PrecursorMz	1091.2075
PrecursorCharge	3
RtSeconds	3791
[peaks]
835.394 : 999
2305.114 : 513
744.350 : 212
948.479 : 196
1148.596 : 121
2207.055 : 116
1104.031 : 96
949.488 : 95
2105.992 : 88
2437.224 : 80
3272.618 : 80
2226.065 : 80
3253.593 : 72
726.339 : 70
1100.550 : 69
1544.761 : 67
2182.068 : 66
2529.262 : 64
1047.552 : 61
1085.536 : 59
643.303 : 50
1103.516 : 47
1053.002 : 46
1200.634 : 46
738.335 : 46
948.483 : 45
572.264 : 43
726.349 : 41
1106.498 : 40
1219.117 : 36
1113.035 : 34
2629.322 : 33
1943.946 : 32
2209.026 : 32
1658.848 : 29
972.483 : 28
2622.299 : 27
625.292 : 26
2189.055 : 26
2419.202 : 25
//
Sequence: GLGN(+0.98)GTAATPFIVTNEITDSYTVLPGDDYIR
Confidence: 80%
Marked peaks:
- 572.264: b7
- 625.292: b8-H2O
- 643.303: b8
- 726.339: b9-H2O
- 738.335: y6
- 744.350: b9
- 835.394: y7
- 948.479: y8
- 949.488: y8 isotope
- 1047.552: y9
- 1085.536: prec-NH3+++
- 1148.596: y10
- 1200.634: b13
- 1544.761: b16
- 1943.946: b20-NH3
- 2105.992: b21-H2O
- 2207.055: b22-H2O
- 2419.202: b24-H2O
- 2437.224: b24
- 2629.322: y23

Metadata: Origin (species): Chryseobacterium nematophagum. The protease used was trypsin. Acquired on timsTOF HT.